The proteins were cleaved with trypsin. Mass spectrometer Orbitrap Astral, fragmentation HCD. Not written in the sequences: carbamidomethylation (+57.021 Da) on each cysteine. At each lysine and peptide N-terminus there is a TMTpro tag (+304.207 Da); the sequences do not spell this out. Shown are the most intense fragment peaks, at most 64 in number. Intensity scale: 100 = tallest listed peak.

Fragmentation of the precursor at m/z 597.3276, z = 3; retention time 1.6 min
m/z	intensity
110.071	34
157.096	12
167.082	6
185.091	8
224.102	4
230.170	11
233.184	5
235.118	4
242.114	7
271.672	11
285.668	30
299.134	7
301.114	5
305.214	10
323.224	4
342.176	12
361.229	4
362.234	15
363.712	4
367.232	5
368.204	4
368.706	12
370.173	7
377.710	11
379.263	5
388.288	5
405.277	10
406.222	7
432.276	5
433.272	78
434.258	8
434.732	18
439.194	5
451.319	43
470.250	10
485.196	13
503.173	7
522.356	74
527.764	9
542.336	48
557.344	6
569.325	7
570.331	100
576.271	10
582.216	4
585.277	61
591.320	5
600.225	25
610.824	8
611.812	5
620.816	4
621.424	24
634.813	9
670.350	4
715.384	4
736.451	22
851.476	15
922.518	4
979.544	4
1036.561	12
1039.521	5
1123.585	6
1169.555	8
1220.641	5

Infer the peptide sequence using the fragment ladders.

Precursor m/z = 597.3276, charge = 3+, neutral mass = 1788.961 Da.

Beginning at water plus a proton (19.018), read the y ions from the C-terminus:
y1 451.319: +432.301 = K(+304.21)
y2 522.356: +71.037 = A
y3 621.424: +99.068 = V
y4 736.451: +115.027 = D
y5 851.476: +115.025 = D
y6 922.518: +71.042 = A
y7 979.544: +57.026 = G
y8 1036.561: +57.017 = G
y9 1123.585: +87.024 = S
y10 1220.641: +97.056 = P
From the last y ion to the whole peptide (MH+): 569.33 = maybe H + Q, after taking off the terminal +304.21; order not shown

b series, N-terminal residue first, counted from a proton (1.007):
b1 362.234: +361.227 = G with the terminal +304.21
b2 433.272: +71.038 = A
b3 570.331: +137.059 = H
b? 1169.555: +599.224 = an unassigned stretch
Gap from the last b ion to MH+ - H2O: 602.40 = an unassigned stretch

So the match is GAHPSGGADDVAK, and its mass works out to 1788.962 Da.

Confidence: 99%
Annotated peaks: 451.319 -> y1, 522.356 -> y2, 621.424 -> y3, 736.451 -> y4, 851.476 -> y5, 922.518 -> y6, 979.544 -> y7, 1036.561 -> y8, 1123.585 -> y9, 1220.641 -> y10, 610.824 -> y10^2, 362.234 -> b1, 433.272 -> b2, 570.331 -> b3, 285.668 -> b3^2, 377.710 -> b5^2, 406.222 -> b6^2, 434.732 -> b7^2, 470.250 -> b8^2, 527.764 -> b9^2, 1169.555 -> b10, 585.277 -> b10^2, 634.813 -> b11^2, 670.350 -> y11-H2O^2, 368.706 -> b5-H2O^2, 576.271 -> b10-H2O^2, 405.277 -> a2, 542.336 -> a3, 591.320 -> prec-H2O^3, 157.096 -> PS-CO internal, 167.082 -> PS-H2O internal, 185.091 -> PS internal, 224.102 -> PSG-H2O internal, 235.118 -> HP internal, 242.114 -> PSG internal, 299.134 -> PSGG internal, 301.114 -> GGAD internal, 370.173 -> PSGGA internal, 485.196 -> PSGGAD internal, 110.071 -> immonium H, 305.214 -> cleaved tag